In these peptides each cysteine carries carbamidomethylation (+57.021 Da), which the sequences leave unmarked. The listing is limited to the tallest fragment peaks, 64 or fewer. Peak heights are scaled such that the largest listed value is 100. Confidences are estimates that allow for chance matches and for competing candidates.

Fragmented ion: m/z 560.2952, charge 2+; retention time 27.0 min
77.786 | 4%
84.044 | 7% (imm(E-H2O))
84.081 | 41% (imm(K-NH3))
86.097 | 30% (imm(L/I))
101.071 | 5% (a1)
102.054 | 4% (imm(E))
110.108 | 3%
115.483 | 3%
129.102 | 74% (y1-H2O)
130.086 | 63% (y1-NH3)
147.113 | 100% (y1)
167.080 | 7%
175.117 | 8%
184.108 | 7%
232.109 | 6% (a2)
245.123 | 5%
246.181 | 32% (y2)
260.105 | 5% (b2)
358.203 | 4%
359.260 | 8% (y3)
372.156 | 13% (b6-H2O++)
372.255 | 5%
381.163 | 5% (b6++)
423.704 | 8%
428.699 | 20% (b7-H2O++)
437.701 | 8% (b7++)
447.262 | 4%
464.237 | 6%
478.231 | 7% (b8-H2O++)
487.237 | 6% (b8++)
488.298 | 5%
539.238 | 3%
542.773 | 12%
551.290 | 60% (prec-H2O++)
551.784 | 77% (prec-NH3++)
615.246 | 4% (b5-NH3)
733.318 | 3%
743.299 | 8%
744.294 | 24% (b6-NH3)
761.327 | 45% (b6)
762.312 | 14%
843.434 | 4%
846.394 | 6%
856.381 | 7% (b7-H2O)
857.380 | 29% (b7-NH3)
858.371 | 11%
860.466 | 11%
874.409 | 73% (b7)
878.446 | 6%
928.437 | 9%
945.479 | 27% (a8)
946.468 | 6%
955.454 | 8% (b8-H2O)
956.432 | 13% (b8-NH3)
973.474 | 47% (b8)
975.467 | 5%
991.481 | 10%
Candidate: QMSREELVK
Reliability: firm
Modified residues: none | Monoisotopic mass: 1118.5754 Da | Mass error: +0.4 ppm | Share of listed intensity explained: 83% | Cleavages seen: 4 of 8 | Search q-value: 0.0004 | From protein: Aminopeptidase (BATR1942_04990, A0ABM5LW09) | Protein positions: 361-369 | Neutral mass: 1118.576 Da | Order not shown by the fragments: Q1-M2, S3-E6

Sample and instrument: The material is from Bacillus atrophaeus ATCC 9372. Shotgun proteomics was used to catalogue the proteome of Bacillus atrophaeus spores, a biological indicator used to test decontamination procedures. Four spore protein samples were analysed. Experimental condition: strain: ATCC 9372; material: spores; extract: SDS-PAGE single band, trypsin digest. Enzyme: trypsin. Spectra were acquired on Q Exactive HF.